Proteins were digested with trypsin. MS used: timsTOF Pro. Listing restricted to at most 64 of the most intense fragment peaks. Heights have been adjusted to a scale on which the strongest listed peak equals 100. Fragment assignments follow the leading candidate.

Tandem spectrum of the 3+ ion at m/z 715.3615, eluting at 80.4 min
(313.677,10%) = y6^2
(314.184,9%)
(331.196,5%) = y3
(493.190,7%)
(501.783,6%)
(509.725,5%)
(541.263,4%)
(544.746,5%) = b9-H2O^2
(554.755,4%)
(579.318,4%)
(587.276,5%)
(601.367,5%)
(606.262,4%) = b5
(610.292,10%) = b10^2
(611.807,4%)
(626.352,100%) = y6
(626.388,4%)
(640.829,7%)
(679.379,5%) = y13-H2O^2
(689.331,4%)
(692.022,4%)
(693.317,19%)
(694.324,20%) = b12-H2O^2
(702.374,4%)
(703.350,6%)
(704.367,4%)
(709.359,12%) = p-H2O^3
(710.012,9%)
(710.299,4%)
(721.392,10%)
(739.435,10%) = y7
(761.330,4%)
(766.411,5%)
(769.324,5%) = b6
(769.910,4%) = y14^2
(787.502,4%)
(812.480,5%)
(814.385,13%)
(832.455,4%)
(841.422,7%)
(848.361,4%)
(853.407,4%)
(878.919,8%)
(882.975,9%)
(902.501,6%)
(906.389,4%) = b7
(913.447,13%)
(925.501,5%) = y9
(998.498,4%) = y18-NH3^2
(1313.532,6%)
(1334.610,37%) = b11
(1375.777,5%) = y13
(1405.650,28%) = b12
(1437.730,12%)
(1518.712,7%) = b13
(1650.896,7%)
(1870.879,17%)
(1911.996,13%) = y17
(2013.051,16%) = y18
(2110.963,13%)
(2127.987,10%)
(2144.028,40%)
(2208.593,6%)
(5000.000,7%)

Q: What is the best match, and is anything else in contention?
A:
- MTMELYHSILDALPPTPSK, 0.99

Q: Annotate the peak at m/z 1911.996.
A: The signal at m/z 1911.996 corresponds to y17, namely the last 17 residues (MELYHSILDALPPTPSK), charge 1+.